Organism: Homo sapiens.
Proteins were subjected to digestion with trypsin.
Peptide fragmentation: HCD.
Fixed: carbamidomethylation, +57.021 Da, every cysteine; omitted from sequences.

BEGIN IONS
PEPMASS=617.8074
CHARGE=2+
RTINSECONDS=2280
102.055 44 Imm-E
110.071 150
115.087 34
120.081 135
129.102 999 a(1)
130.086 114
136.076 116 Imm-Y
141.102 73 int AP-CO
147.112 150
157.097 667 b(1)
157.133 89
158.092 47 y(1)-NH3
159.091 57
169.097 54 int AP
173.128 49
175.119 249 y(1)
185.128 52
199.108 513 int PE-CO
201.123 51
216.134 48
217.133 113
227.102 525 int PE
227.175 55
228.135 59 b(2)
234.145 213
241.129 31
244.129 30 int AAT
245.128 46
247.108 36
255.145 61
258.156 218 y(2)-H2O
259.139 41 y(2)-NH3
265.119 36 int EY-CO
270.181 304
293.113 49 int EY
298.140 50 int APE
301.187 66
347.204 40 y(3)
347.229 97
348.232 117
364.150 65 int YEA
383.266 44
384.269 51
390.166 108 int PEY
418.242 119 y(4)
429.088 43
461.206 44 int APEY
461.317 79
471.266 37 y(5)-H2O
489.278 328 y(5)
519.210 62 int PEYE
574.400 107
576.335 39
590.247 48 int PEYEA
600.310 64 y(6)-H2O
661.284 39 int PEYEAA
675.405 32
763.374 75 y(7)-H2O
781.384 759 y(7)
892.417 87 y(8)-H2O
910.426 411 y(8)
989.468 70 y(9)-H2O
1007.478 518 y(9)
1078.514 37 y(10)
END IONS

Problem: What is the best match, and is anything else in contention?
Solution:
1) (+43.01)-LAPEYEAAATR	99%